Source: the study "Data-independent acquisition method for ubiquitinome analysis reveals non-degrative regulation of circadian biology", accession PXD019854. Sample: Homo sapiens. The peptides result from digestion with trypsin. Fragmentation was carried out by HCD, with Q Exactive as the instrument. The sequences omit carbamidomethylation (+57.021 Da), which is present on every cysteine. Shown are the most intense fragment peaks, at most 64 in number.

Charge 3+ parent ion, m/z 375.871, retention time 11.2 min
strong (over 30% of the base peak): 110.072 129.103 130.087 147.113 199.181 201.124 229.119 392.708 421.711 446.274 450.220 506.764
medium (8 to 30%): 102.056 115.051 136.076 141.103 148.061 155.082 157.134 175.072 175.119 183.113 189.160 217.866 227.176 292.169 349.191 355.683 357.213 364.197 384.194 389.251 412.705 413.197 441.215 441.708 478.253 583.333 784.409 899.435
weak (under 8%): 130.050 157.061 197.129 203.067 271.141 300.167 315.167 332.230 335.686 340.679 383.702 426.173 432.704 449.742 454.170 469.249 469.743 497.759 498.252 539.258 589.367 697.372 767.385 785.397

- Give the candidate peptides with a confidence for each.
  ILDSNHGK(gg)K (confidence 0.99)

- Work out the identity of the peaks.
  H immonium = 110.07, y1-18 = 129.10, y1-17 = 130.09, y1 = 147.11, internal DS-28 = 175.07, a2 = 199.18, internal LD-28 = 201.12, internal DS = 203.07, b2 = 227.18, internal LD = 229.12, y4(2+) = 292.17, internal GK(gg) = 300.17, y5-17(2+) = 340.68, y5(2+) = 349.19, y6-18(2+) = 383.70, y6-17(2+) = 384.19, y2 = 389.25, y6(2+) = 392.71, y7-18(2+) = 441.22, y7-17(2+) = 441.71, y3 = 446.27, y7(2+) = 450.22, internal DSNH = 454.17, y8-18(2+) = 497.76, y8-17(2+) = 498.25, y8(2+) = 506.76, y4 = 583.33, y5 = 697.37, y6-17 = 767.39, y6 = 784.41, y7 = 899.44

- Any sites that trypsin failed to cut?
  None.